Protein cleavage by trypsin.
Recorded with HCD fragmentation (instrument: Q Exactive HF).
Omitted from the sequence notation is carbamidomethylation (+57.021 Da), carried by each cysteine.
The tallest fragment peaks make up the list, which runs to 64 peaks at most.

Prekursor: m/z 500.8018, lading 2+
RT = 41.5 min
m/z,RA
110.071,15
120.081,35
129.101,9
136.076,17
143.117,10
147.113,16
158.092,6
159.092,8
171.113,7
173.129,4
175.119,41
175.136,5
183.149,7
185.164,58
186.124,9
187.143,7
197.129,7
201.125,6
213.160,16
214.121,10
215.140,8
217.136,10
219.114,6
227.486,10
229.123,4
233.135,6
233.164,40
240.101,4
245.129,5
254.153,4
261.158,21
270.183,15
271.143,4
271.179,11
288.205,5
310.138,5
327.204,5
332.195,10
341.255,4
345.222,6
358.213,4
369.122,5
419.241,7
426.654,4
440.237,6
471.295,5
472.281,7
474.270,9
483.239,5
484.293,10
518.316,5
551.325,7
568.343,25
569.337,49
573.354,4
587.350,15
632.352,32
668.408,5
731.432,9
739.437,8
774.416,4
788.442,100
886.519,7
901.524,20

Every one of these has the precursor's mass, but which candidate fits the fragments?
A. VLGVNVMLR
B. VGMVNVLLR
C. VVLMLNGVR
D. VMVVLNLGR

Chosen: A (VLGVNVMLR).

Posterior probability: 0.99
Annotation: 175.119 is y1, 288.205 is y2, 419.241 is y3, 518.316 is y4, 632.352 is y5, 731.432 is y6, 788.442 is y7, 901.524 is y8, 213.160 is b2, 270.183 is b3, 158.092 is y1-NH3, 271.179 is y2-NH3, 185.164 is a2